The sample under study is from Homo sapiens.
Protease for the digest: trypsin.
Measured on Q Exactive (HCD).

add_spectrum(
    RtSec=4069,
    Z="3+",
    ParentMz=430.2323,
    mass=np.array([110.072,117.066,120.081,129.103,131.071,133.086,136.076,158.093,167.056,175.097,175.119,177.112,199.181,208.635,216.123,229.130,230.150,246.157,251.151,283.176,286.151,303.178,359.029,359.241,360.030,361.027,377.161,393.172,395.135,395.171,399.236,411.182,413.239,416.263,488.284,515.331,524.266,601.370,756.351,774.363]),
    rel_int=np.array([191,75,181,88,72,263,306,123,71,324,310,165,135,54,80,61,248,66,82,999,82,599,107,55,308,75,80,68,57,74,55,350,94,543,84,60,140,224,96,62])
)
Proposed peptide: C[Carbamidomethyl]LHIYSVLGAR (99%)
Mods: carbamidomethylation on C1; Chemical formula: C57H93N17O15S; Calculated monoisotopic mass: 1287.6758 Da; Bond coverage: 7 of 10; Measured neutral mass: 1287.675 Da; Residues the ladder does not order: C1-H3, Y5-S6
Annotated peaks: 175.12 = y1 +R, 246.16 = y2 +A, 303.18 = y3 +G, 416.26 = y4 +L, 208.64 = y4(2+), 515.33 = y5 +V, 411.18 = b3 +C[Carbamidomethyl]LH, 524.27 = b4 +I, 774.36 = b6 +YS, 158.09 = y1-NH3, 229.13 = y2-NH3, 286.15 = y3-NH3, 399.24 = y4-NH3, 393.17 = b3-H2O, 756.35 = b6-H2O, 251.15 = int LH, 110.07 = imm(H), 136.08 = imm(Y)